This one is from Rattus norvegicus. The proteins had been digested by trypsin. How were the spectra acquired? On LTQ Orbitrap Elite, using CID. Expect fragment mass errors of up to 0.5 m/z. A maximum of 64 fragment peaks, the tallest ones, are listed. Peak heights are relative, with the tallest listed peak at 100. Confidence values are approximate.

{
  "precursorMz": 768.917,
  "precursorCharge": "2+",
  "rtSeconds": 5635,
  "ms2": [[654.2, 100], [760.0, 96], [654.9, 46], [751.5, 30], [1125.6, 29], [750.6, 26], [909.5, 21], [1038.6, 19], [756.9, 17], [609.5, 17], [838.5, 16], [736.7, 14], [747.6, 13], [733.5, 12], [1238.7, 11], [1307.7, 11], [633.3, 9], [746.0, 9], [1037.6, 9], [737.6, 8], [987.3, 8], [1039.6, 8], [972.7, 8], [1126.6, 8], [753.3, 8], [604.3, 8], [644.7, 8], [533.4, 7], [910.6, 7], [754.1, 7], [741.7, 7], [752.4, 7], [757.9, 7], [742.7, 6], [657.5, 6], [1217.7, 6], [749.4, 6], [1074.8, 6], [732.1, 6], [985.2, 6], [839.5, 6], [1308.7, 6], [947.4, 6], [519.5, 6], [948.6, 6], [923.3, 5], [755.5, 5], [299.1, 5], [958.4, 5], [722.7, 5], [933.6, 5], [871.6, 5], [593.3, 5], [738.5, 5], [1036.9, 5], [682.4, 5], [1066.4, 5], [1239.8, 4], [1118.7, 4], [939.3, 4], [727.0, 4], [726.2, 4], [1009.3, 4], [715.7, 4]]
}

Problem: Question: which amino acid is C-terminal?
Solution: K (lysine).

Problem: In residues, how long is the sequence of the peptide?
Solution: 15 residues in total.

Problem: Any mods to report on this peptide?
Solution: No, nothing to report.

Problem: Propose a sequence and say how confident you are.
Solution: QGLLSEASFASLVSK, probability 0.99

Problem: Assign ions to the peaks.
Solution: 299.1 is b3+, 533.4 is y5+, 604.3 is y6+, 682.4 is b7-NH3+, 733.5 is y7-H2O+, 751.5 is y7+, 752.4 is y7+ isotope, 760.0 is prec-H2O++, 838.5 is y8+, 839.5 is y8+ isotope, 909.5 is y9+, 910.6 is y9+ isotope, 933.6 is b9+, 1038.6 is y10+, 1039.6 is y10+ isotope, 1125.6 is y11+, 1126.6 is y11+ isotope, 1238.7 is y12+, 1239.8 is y12+ isotope

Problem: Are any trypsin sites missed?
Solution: It has none.